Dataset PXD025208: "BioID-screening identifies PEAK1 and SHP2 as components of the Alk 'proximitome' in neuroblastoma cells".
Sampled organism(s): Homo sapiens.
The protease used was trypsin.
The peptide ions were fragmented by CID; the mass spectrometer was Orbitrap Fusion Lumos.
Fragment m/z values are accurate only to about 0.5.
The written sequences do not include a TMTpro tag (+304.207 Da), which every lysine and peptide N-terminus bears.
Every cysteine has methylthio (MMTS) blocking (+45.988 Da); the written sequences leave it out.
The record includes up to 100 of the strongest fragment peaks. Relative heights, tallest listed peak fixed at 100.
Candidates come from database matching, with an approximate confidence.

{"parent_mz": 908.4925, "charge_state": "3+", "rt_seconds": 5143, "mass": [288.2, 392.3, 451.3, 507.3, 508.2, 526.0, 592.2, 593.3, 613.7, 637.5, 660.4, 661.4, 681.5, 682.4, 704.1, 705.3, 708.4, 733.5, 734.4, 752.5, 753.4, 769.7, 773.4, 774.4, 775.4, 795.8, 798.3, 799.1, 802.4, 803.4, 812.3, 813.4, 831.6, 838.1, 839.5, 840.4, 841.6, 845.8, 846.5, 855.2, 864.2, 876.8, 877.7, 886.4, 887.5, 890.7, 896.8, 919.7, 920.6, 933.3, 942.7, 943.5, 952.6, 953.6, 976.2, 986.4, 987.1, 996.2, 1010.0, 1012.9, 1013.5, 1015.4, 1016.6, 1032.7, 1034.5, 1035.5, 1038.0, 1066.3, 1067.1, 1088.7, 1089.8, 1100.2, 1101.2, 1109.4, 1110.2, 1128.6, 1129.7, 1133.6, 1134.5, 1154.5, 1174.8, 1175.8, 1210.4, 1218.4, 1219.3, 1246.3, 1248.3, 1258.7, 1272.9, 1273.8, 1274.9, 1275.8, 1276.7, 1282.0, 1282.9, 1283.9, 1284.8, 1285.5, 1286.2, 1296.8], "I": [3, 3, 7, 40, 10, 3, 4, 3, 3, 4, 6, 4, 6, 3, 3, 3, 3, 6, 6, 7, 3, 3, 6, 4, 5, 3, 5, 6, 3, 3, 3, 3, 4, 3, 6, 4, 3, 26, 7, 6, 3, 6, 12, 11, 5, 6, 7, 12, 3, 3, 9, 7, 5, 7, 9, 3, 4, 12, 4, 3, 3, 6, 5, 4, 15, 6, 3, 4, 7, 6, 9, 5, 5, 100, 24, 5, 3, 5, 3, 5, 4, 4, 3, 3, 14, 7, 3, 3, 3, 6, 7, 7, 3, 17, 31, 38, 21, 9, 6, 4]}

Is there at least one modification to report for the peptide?
No modifications to list.

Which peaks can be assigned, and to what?
ion	m/z
y16++	1109.4
b2+	507.3
y11++	845.8
b7+	1034.5
y14++	996.2
b11++	919.7
y7+	886.4
b2+ isotope	508.2
b14++	1089.8
b12++	976.2
y5+	660.4
y6+	773.4
b4+	733.5
b7+ isotope	1035.5
y9+	1128.6
y7+ isotope	887.5
y2+	288.2
y9+ isotope	1129.7
b1+	392.3

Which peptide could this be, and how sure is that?
SDPESVDKELELLNEELR, firm

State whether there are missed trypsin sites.
1, namely after K8.

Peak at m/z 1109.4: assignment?
Assignment for m/z 1109.4: y16++, i.e. the last 16 residues (PESVDKELELLNEELR), charge 2+.

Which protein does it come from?
E3 ubiquitin-protein ligase PDZRN3 (PDZRN3, Q9UPQ7), residues 676 to 693.